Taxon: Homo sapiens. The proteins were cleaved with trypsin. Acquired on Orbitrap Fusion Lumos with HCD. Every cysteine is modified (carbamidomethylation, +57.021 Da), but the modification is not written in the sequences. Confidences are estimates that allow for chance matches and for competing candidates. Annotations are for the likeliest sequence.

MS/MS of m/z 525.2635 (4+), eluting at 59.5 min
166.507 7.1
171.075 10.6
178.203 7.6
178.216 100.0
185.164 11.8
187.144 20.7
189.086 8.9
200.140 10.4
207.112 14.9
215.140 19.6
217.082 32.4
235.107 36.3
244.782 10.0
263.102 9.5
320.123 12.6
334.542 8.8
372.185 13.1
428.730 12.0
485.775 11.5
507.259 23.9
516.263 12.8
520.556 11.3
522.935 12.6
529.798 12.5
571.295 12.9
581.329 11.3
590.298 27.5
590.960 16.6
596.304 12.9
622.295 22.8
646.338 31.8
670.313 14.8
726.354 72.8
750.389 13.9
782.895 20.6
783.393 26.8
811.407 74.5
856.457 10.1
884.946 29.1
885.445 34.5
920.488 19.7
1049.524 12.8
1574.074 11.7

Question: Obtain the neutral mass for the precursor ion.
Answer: With 1.00728 as the proton mass, (m/z − 1.00728) × 4 = 2097.025 Da.

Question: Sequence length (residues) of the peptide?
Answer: Peptide length = 18 residues.

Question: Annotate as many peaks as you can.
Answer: 187.14 is a2, 189.09 is int(TD-28), 215.14 is b2, 217.08 is int(TD), 235.11 is int(DF-28), 263.10 is int(DF), 320.12 is int(DFG), 507.26 is y5, 516.26 is y10-18^2+, 590.30 is y15^3+, 622.30 is y6, 646.34 is y11^2+, 726.35 is y12^2+, 750.39 is y7, 782.90 is y13^2+, 783.39 is y13^2+ M+1, 811.41 is y14^2+, 884.95 is y15^2+, 885.45 is y15^2+ M+1, 920.49 is y9, 1049.52 is prec^2+

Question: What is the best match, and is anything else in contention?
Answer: ITDFGLCK[+114.0429]EGIKDGATMK [very strong, 99%]

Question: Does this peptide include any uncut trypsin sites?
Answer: Missed sites: 1, after K12.

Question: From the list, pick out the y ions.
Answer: y5, y6, y7, y9, y11, y12, y13, y14 and y15.

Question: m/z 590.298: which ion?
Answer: m/z 590.298 represents y15^3+, namely the last 15 residues (FGLCKEGIKDGATMK), charge 3+.